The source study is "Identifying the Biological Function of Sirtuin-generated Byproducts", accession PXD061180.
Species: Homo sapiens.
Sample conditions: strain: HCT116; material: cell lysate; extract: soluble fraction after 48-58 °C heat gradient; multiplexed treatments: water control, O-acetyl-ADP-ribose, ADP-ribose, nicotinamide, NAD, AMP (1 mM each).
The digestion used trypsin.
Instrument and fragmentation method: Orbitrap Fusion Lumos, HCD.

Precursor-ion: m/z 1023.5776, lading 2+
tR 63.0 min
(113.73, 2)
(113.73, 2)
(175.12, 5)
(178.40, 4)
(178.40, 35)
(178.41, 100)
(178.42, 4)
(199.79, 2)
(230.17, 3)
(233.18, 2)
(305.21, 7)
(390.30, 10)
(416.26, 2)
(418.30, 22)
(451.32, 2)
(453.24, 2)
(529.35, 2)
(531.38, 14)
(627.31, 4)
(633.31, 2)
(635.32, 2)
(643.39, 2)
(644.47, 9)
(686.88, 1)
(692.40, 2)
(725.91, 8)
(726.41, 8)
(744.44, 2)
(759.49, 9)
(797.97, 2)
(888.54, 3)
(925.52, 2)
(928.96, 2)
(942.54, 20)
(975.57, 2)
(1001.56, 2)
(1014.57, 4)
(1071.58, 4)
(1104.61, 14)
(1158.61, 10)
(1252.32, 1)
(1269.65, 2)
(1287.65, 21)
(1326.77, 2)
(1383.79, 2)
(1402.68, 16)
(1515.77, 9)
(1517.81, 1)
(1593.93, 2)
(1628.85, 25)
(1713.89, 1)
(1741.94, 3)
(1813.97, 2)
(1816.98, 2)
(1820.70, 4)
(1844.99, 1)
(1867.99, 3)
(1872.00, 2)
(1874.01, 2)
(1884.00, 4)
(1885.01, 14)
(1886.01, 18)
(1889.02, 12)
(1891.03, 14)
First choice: [TMTpro]-ILIDESEPTTNIQIR - near certain, 99%
Modifications: a TMTpro tag on the N-terminus
Calculated monoisotopic mass: 2045.1329 Da
Explained intensity: 44%
Cleavages seen: 12 of 14
Protein match: NSFL1 cofactor p47 (NSFL1C, Q9UNZ2)
Protein's organism: Homo sapiens
Neutral mass: 2045.141 Da
Specificity: one end was not made by the enzyme
Identified fragments:
| m/z | ion |
|---|---|
| 175.12 | y1 |
| 305.21 | intact tag |
| 390.30 | a1 |
| 416.26 | y3 |
| 418.30 | b1 |
| 529.35 | y4 |
| 531.38 | b2 |
| 643.39 | y5 |
| 644.47 | b3 |
| 744.44 | y6 |
| 759.49 | b4 |
| 888.54 | b5 |
| 925.52 | y8-17 |
| 942.54 | y8 |
| 975.57 | b6 |
| 1014.57 | p-18^2+ |
| 1071.58 | y9 |
| 1104.61 | b7 |
| 1158.61 | y10 |
| 1269.65 | y11-18 |
| 1287.65 | y11 |
| 1402.68 | y12 |
| 1515.77 | y13 |
| 1517.81 | b11 |
| 1628.85 | y14 |